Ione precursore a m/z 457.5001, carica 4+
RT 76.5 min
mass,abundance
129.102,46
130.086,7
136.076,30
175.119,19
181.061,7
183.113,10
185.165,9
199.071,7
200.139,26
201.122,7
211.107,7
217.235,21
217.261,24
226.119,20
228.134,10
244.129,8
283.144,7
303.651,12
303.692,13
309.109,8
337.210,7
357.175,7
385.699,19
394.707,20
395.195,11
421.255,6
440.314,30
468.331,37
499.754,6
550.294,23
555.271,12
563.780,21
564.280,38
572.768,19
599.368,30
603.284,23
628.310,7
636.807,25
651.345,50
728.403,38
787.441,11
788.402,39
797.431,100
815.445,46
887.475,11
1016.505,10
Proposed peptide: NLDKIVQEVHTEVFR
Reliability: high, 99%
Also possible: none
Calculated monoisotopic mass: 1825.9686 Da
Error: +1.4 ppm
Bonds covered: 8 of 14
Protein match: Fe-S-cluster oxidoreductase (SMU_688, Q8DV29)
Location: 35-49
Precursor neutral mass: 1825.971 Da
Marked peaks: 175.12 = y1; 421.26 = y3; 550.29 = y4; 651.35 = y5; 788.40 = y6; 394.71 = y6++; 887.48 = y7; 1016.51 = y8; 228.13 = b2; 385.70 = y6-H2O++; 499.75 = y8-H2O++; 563.78 = y9-H2O++; 564.28 = y9-NH3++; 211.11 = b2-NH3; 200.14 = a2; 357.18 = internal VQE

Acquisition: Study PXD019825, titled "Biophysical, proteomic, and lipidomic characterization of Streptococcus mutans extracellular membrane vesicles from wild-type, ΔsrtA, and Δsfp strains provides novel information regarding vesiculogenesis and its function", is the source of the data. The sample material stems from Streptococcus mutans serotype C. Experimental condition: material: cytoplasmic membrane; medium: Terleckyj defined medium; genotype: wild type. The protein sample was treated with trypsin for digestion. Data acquired on Q Exactive HF.